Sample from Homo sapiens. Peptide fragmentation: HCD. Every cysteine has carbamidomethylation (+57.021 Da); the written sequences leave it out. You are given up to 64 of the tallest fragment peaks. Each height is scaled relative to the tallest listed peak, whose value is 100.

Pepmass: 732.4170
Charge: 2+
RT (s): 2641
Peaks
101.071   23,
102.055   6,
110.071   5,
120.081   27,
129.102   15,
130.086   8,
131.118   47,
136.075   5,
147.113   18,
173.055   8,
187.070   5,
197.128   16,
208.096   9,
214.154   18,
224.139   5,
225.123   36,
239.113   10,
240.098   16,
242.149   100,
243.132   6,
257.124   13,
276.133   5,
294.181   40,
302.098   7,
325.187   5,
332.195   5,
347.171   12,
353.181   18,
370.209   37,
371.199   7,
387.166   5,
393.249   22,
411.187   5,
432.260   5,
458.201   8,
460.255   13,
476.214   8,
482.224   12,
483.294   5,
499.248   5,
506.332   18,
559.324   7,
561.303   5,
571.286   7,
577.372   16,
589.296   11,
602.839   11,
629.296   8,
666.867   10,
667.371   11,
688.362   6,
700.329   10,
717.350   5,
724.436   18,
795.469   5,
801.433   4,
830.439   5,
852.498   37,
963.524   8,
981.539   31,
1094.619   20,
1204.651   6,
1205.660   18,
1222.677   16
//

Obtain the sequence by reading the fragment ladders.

Precursor m/z 732.4170 at 2+ works out to 1462.819 Da neutral mass.

Take water plus a proton (19.018) as the start and read the y series from the C-terminus:
y1 147.113: +128.095 = K
y2 294.181: +147.068 = F
y3 393.249: +99.068 = V
y4 506.332: +113.083 = L/I
y5 577.372: +71.040 = A
y6 724.436: +147.064 = F
y7 795.469: +71.033 = A
y8 852.498: +57.029 = G
y9 981.539: +129.041 = E
y10 1094.619: +113.080 = L/I
y11 1222.677: +128.058 = Q
Taking the last y ion from MH+ leaves 241.15 = possibly L/I + Q

We read the b series from the N-terminus, starting from a proton (1.007):
b2 242.149: +241.142 = possibly L/I + Q
b3 370.209: +128.060 = Q
b4 483.294: +113.085 = L/I

Sequence with mass gaps: <241.142>QLEGAFALVFK. Read L as L or I.

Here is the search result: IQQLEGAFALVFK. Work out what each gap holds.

The gap of 241.142 is IQ, calculated 241.143.
Calculated mass 1462.818 Da; observed 1462.819 Da.

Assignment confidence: very high
Peak identities: 101.07 Q immonium, 102.06 E immonium, 120.08 F immonium, 129.10 y1-18, 130.09 y1-17, 147.11 y1, 187.07 internal EG, 214.15 a2, 224.14 b2-18, 225.12 b2-17, 242.15 b2, 243.13 internal LE, 257.12 internal QQ, 276.13 internal GAF, 294.18 y2, 332.20 internal FAL, 347.17 internal GAFA, 353.18 b3-17, 370.21 b3, 393.25 y3, 483.29 b4, 499.25 internal QQLE, 506.33 y4, 577.37 y5, 602.84 y11-18^2+, 666.87 y12-18^2+, 667.37 y12-18^2+ iso1, 724.44 y6, 795.47 y7, 852.50 y8, 963.52 y9-18, 981.54 y9, 1094.62 y10, 1205.66 y11-17, 1222.68 y11